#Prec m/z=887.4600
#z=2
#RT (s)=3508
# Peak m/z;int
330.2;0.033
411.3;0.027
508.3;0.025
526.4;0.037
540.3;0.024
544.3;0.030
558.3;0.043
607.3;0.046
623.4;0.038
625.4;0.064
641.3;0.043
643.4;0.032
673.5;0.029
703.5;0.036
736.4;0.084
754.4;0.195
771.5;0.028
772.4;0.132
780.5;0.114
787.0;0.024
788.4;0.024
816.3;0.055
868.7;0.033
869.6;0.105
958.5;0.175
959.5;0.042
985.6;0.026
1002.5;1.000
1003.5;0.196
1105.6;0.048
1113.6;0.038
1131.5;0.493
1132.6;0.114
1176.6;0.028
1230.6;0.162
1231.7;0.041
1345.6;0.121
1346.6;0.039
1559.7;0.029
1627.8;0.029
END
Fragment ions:
b(5)-18	526.4
b(5)	544.3
b(6)-18	625.4
b(6)	643.4
y(6)	703.5
b(7)-18	754.4
y(14)-18(2+)	771.5
b(7)	772.4
y(14)(2+)	780.5
b(8)	869.6
y(9)-17	985.6
y(9)	1002.5
y(9) 13C	1003.5
y(10)-18	1113.6
y(10)	1131.5
y(10) 13C	1132.6
y(11)	1230.6
y(11) 13C	1231.7
y(14)	1559.7
b(15)	1627.8
Putative peptide: TITVEVEPSDTIENVK, 0.90
Modifications: none; Molecular formula: C76H128N18O30; Calculated mass: 1772.9044 Da; Mass error: +0.6 ppm; Share of listed intensity explained: 75%; Bonds covered: 7 of 15; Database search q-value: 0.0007; Precursor neutral mass: 1772.905 Da

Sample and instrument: Enzymatic digestion was performed using trypsin. MS2 spectra: CID, acquired on LTQ Orbitrap Velos. Fragment m/z values are accurate only to about 0.5.